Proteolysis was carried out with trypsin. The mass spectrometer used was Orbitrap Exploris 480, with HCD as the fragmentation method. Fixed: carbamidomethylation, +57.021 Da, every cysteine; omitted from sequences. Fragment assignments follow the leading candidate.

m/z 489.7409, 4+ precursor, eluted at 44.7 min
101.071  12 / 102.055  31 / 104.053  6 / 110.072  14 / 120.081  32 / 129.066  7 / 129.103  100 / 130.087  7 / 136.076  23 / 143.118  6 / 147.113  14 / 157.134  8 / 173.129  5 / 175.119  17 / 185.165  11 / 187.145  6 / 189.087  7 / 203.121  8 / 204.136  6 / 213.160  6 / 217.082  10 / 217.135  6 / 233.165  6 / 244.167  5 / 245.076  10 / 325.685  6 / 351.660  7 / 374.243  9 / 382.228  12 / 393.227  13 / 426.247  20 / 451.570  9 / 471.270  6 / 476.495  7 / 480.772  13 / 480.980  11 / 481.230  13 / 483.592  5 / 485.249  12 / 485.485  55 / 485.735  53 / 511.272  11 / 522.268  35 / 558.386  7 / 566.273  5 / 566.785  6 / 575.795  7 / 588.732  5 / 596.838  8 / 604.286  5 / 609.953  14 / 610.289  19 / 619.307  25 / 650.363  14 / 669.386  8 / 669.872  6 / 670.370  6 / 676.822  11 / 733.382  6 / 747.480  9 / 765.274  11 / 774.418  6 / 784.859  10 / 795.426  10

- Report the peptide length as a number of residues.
  16 amino acid residues.

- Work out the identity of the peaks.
  y1 +R = 175.12 | y3 +AF = 393.23 | y4 +E = 522.27 | y5 +K = 650.36 | y5^2 = 325.69 | y6^2 +L = 382.23 | y8^2 +EE = 511.27 | y9^2 +E = 575.80 | y10^2 +S = 619.31 | y11^2 +D = 676.82 | y13^2 +DT = 784.86 | y14^3 +K = 566.27 | y15^3 +M = 609.95 | y9-H2O^2 = 566.79 | b6-NH3^2 = 351.66 | parent-NH3^4 = 485.49 | imm. E = 102.06 | imm. M = 104.05 | imm. F = 120.08 | parent-NH3^4 M+1 = 485.74 | y15^3 M+1 = 610.29

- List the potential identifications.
  KMKDTDSEEELKEAFR
Reliability: 0.99